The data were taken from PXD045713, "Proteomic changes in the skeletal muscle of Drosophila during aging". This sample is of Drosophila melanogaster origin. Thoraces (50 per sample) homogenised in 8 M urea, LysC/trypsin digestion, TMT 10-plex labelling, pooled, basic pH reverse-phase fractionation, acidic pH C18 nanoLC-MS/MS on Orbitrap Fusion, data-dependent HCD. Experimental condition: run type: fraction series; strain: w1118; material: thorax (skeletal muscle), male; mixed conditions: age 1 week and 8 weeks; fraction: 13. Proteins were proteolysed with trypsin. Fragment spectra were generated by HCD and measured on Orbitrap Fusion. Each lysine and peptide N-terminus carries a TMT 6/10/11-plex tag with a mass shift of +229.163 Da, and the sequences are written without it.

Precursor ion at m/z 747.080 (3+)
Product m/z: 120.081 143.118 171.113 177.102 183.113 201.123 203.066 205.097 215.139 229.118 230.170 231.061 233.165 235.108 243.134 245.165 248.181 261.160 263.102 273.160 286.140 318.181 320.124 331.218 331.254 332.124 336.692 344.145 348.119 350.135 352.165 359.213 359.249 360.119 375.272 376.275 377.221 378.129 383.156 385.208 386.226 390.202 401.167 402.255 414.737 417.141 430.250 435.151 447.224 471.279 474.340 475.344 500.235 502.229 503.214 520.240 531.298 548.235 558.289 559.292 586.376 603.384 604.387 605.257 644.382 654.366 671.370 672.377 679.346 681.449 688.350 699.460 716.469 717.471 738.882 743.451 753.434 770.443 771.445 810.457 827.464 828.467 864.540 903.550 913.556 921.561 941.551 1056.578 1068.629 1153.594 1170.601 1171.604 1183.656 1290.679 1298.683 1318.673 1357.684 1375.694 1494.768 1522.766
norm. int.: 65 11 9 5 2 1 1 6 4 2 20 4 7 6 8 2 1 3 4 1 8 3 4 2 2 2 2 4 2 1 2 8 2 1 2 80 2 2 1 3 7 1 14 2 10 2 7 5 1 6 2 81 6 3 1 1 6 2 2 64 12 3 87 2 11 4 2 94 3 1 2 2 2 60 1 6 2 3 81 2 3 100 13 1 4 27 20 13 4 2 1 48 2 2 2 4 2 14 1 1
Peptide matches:
#1 EAEIVGIDDFGFLEVK | 0.99
Theoretical neutral mass: 2238.2189 Da
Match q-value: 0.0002
Source protein: Holocarboxylase synthetase, isoform C (Hcs, A0A0B4LGM5)
Precursor neutral mass: 2238.218 Da
Peaks accounted for: immonium F = 120.081, internal GI-CO = 143.118, internal GI = 171.113, internal FG-CO = 177.102, internal ID-CO = 201.123, internal DD-CO = 203.066, internal FG = 205.097, internal EI-CO = 215.139, internal ID = 229.118, intact tag = 230.170, internal DD = 231.061, internal FL-CO = 233.165, internal DF-CO = 235.108, internal EI = 243.134, internal FL = 261.160, internal DF = 263.102, internal GID = 286.140, internal GFL = 318.181, internal DFG = 320.124, a1 = 331.218, internal IDD = 344.145, internal FGF = 352.165, b1 = 359.213, y1-NH3 = 359.249, y1 = 376.275, internal DDF = 378.129, internal VGID = 385.208, internal FLE = 390.202, internal GIDD = 401.167, a2 = 402.255, b2 = 430.250, internal DDFG = 435.151, internal GFLE = 447.224, y2 = 475.344, a3 = 531.298, b3 = 559.292, y3-H2O = 586.376, y3 = 604.387, a4 = 644.382, b4-H2O = 654.366, b4 = 672.377, y4-H2O = 699.460, y4 = 717.471, a5 = 743.451, b5-H2O = 753.434, b5 = 771.445, b6-H2O = 810.457, b6 = 828.467, y5 = 864.540, y6-H2O = 903.550, a7 = 913.556, y6 = 921.561, b7 = 941.551, b8 = 1056.578, y7 = 1068.629, b9-H2O = 1153.594, b9 = 1171.604, y8 = 1183.656, a10 = 1290.679, y9 = 1298.683, b10 = 1318.673, b11-H2O = 1357.684, b11 = 1375.694, a12 = 1494.768, b12 = 1522.766